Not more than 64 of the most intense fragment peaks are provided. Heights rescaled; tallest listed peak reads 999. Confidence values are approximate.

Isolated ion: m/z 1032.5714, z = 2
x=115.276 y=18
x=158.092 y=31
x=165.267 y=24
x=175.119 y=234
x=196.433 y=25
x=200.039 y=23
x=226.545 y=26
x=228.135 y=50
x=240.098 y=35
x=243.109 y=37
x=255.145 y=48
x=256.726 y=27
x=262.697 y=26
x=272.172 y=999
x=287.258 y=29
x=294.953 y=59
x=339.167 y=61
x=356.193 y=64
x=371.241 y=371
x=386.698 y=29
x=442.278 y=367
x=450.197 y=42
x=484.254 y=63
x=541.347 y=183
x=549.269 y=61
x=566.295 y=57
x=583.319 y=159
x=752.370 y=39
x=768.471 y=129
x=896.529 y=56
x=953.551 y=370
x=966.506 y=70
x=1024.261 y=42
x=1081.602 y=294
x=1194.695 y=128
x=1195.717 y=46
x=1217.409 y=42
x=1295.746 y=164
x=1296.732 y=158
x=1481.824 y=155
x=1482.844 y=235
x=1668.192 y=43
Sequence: LNQQVWTLQGQNLVAVPR - firm
Mods: none; Protein match: Interleukin-36 gamma (IL36G, Q9NZH8); Protein positions: 30-47; Taxon: Homo sapiens
Interpreted peaks:
x=115.276 y=18 <none>
x=158.092 y=31 <y(1)-NH3>
x=165.267 y=24 <none>
x=175.119 y=234 <y(1)>
x=196.433 y=25 <none>
x=200.039 y=23 <none>
x=226.545 y=26 <none>
x=228.135 y=50 <b(2)>
x=240.098 y=35 <none>
x=243.109 y=37 <internal NQ>
x=255.145 y=48 <y(2)-NH3>
x=256.726 y=27 <none>
x=262.697 y=26 <none>
x=272.172 y=999 <y(2)>
x=287.258 y=29 <none>
x=294.953 y=59 <none>
x=339.167 y=61 <b(3)-NH3>
x=356.193 y=64 <b(3)>
x=371.241 y=371 <y(3)>
x=386.698 y=29 <none>
x=442.278 y=367 <y(4)>
x=450.197 y=42 <none>
x=484.254 y=63 <b(4)>
x=541.347 y=183 <y(5)>
x=549.269 y=61 <none>
x=566.295 y=57 <b(5)-NH3>
x=583.319 y=159 <b(5)>
x=752.370 y=39 <b(6)-NH3>
x=768.471 y=129 <y(7)>
x=896.529 y=56 <y(8)>
x=953.551 y=370 <y(9)>
x=966.506 y=70 <b(8)-NH3>
x=1024.261 y=42 <none>
x=1081.602 y=294 <y(10)>
x=1194.695 y=128 <y(11)>
x=1195.717 y=46 <none>
x=1217.409 y=42 <none>
x=1295.746 y=164 <y(12)>
x=1296.732 y=158 <none>
x=1481.824 y=155 <y(13)>
x=1482.844 y=235 <none>
x=1668.192 y=43 <none>

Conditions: Sample from Homo sapiens. Fragmentation was done with HCD.